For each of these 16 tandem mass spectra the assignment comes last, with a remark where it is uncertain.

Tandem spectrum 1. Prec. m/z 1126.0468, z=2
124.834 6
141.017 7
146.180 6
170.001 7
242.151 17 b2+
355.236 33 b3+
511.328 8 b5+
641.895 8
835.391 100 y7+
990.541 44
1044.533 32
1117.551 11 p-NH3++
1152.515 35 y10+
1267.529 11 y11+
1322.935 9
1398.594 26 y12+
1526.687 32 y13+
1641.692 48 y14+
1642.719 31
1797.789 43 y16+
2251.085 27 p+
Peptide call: QLIVGVN[Deamidated]KMDSTEPPYSESR, probability 0.90

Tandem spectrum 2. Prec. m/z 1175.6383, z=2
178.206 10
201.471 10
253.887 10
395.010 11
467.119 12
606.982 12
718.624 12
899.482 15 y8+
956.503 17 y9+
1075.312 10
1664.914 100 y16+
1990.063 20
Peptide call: QIAEMLPGILSQLGPEGLN[Deamidated]QLK, probability 0.50; QIAEMLPGILSQLGPEGLNQ[Deamidated]LK, probability 0.05
Same sequence; the site is what is uncertain.

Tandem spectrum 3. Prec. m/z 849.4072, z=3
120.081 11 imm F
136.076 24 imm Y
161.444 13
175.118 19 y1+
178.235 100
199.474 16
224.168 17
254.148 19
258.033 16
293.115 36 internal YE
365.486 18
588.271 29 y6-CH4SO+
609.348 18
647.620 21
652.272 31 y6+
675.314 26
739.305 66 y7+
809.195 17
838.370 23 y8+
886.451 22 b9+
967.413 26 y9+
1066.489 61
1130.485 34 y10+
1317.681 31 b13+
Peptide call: VASTEN[Deamidated]GIIFGNIVYEVSGASM[Oxidation]DR, probability 0.90

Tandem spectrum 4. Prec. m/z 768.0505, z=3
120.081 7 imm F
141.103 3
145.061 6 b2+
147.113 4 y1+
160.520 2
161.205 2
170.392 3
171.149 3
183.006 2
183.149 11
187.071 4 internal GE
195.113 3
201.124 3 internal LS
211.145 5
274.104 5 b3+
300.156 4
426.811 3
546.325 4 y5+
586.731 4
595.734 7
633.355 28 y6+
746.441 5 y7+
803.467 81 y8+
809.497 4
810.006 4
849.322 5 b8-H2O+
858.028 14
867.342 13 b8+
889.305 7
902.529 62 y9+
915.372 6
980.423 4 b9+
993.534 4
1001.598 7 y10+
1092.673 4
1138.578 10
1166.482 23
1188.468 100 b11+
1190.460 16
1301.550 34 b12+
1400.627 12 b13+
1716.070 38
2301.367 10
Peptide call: SGETEDTFIADLVVGLSTGQIK + a sodium ion in place of a proton (+21.982 Da) (site open), probability 0.90

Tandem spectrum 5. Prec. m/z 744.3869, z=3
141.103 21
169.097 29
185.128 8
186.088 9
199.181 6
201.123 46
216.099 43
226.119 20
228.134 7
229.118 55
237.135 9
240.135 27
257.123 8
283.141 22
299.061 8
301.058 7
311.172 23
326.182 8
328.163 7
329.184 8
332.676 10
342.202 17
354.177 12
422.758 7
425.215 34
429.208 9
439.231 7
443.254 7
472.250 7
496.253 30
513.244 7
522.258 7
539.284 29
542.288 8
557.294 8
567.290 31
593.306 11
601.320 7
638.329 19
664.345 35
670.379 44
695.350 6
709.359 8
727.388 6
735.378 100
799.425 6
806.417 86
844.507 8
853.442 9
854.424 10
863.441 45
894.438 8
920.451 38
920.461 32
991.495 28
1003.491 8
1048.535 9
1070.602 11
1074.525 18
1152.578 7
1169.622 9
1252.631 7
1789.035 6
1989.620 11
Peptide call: no reliable match

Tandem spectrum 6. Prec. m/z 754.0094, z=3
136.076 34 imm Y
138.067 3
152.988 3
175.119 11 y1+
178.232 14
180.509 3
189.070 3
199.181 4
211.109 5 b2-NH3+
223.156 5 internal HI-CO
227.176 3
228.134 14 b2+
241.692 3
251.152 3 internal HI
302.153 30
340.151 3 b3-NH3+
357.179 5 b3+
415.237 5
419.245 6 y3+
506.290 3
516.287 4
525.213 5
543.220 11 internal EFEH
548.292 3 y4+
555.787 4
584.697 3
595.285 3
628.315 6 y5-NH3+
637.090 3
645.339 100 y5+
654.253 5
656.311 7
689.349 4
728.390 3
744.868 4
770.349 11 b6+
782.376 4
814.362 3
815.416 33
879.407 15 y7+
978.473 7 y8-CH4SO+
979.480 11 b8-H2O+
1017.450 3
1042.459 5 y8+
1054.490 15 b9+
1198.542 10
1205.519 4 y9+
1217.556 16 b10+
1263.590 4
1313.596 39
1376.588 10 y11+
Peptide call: VQEFEHINGYYSM[Oxidation]PEMIR with an M+1 precursor, probability 0.95

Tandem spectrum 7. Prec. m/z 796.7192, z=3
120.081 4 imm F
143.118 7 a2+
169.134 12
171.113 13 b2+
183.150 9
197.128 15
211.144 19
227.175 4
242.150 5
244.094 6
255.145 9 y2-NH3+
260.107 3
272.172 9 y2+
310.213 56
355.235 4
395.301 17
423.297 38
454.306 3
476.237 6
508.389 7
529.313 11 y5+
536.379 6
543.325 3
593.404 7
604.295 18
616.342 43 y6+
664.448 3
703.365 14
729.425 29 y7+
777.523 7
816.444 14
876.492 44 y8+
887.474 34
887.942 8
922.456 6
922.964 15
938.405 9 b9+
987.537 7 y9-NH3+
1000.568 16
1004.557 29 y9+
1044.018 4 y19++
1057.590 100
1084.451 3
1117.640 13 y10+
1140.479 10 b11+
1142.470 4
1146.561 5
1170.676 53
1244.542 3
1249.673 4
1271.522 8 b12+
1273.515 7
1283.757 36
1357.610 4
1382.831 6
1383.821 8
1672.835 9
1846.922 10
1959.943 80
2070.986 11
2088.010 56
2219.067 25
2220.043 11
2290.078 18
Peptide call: VAMQDATAQMAMLQFISSGLPR + a sodium ion in place of a proton (+21.982 Da) (site open), probability 0.90

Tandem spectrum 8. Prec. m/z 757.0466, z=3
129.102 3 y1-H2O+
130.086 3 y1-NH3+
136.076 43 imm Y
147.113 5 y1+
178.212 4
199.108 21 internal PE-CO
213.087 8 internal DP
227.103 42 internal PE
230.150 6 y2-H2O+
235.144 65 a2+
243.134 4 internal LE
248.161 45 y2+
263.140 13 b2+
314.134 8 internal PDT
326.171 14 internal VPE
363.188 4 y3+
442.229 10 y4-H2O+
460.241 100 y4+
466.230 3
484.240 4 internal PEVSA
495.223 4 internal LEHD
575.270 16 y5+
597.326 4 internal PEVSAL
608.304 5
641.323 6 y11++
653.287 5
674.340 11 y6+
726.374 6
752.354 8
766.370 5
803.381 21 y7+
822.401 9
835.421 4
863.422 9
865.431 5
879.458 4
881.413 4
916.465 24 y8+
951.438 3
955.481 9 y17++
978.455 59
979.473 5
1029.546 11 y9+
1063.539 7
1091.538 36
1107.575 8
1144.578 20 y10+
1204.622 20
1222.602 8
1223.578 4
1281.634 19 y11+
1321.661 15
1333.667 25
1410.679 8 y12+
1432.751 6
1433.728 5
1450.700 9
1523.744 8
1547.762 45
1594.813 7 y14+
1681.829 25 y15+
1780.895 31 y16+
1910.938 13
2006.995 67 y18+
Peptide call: YVPEVSALEHDIIEVDPDTK, probability 0.99

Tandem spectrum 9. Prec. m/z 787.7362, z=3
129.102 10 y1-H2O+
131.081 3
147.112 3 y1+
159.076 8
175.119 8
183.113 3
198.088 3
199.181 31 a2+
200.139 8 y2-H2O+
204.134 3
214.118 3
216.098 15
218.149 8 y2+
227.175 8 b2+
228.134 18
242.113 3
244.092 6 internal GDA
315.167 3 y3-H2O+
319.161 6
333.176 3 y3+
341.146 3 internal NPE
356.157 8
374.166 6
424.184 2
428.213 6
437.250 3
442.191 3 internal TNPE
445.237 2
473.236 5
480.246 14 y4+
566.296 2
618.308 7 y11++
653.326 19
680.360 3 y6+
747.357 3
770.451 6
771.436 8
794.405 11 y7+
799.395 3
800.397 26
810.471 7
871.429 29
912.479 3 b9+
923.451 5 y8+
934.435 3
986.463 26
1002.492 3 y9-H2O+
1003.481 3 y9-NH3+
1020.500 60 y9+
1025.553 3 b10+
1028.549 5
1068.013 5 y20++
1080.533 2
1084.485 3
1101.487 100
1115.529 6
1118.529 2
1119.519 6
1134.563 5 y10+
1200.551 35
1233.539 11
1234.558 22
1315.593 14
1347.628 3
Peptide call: LIGDAAKN[Deamidated]QLTTNPENTVFDAK, probability 0.80; LIGDAAKNQ[Deamidated]LTTNPENTVFDAK, probability 0.10
Same sequence; the site is what is uncertain.

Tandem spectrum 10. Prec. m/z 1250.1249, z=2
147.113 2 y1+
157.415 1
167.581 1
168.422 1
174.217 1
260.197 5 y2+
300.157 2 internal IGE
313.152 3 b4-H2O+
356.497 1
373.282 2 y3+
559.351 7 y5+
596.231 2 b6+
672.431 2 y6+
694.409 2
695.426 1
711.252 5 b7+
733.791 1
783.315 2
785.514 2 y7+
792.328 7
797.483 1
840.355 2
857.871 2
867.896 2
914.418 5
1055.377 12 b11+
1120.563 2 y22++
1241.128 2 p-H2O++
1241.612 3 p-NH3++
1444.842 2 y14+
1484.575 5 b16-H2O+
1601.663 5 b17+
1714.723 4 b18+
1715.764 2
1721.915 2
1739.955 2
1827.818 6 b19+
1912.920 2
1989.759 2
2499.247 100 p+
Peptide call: ASTAQDDATGDGTTSTVLLIGELLK, carrying a sodium ion in place of a proton (+21.982 Da) at an undetermined site, probability 0.40

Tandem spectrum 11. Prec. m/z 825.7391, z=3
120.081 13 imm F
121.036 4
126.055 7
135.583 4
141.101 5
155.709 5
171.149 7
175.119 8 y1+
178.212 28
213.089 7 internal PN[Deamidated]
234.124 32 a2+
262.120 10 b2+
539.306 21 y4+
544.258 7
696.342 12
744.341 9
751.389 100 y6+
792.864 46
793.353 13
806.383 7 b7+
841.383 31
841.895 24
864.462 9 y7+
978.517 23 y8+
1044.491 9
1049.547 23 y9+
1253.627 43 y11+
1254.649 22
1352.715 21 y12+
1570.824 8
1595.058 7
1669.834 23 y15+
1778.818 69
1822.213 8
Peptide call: NFSNLETPGYVGFANLPN[Deamidated]QVHR, probability 0.90

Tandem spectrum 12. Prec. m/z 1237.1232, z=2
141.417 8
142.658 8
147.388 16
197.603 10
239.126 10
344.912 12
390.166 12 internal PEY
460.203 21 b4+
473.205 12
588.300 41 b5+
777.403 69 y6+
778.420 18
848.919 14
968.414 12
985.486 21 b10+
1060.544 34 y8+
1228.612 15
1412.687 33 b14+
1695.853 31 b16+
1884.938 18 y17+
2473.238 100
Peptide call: KTDDKPSGGVAELNPWPEYIQK with an M+1 precursor, probability 0.60

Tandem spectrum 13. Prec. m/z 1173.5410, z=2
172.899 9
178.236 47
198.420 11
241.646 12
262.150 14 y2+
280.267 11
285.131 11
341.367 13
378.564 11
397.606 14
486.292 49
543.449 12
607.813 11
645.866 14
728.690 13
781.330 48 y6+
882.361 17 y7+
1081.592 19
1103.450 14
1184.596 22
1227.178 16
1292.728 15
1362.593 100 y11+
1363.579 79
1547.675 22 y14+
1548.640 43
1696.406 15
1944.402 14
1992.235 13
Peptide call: ELVDLDLGGAPYGYTPFC[Carbamidomethyl]DSR with an M+1 precursor, probability 0.90

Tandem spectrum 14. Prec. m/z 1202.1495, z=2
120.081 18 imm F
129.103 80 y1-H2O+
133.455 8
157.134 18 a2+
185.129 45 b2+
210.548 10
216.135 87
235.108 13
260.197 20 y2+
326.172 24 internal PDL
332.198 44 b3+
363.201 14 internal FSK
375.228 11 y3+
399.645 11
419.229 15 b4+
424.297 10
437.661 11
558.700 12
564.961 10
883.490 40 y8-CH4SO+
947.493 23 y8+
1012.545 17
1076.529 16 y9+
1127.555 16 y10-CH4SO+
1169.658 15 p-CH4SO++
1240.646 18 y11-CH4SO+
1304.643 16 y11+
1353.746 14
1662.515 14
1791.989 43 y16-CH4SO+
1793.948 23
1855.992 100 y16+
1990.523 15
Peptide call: ALFSKPDLLLLDEPTNM[Oxidation]LDIK with an M+1 precursor, probability 0.85

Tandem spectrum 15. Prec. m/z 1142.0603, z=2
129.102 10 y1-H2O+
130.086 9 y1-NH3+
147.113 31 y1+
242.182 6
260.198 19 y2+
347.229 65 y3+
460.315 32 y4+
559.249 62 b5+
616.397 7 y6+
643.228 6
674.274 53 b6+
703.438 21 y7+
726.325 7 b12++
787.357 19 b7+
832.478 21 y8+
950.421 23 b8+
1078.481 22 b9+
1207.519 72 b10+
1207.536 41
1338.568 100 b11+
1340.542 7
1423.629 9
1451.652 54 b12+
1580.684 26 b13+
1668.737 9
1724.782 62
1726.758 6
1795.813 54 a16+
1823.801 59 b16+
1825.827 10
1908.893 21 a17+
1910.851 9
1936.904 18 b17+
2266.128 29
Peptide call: TREGN[Deamidated]DLYQEMIESGVISLK, probability 0.95

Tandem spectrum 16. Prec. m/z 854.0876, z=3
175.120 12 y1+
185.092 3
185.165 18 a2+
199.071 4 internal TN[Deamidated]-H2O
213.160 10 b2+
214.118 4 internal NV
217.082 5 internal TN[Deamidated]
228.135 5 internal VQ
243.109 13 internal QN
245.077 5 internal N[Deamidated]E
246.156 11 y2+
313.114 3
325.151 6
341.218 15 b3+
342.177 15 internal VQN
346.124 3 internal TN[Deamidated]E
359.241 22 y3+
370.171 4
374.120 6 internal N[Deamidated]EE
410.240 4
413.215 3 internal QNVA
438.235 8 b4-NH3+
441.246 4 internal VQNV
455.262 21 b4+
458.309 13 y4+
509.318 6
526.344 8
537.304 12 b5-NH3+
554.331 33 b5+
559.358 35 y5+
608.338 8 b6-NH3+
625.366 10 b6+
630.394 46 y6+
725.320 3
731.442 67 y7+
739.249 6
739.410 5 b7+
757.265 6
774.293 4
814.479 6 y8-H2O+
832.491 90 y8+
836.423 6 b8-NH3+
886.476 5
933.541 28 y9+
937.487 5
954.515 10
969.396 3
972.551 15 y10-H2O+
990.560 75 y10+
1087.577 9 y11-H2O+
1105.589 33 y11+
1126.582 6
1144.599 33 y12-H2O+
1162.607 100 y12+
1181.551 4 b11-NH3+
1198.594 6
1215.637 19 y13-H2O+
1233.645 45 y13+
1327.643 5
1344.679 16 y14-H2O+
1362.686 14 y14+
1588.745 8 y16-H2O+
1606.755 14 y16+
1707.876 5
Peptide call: LVQNVANNTN[Deamidated]EEAGDGTTTATVLAR, probability 0.85; LVQNVANN[Deamidated]TNEEAGDGTTTATVLAR, probability 0.05
Same sequence; the site is what is uncertain.

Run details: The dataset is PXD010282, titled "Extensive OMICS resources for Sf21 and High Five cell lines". The study's record names Spodoptera frugiperda and Trichoplusia ni. Protease: trypsin. Fragments with a clear isotope pattern were recalculated as singly charged ions.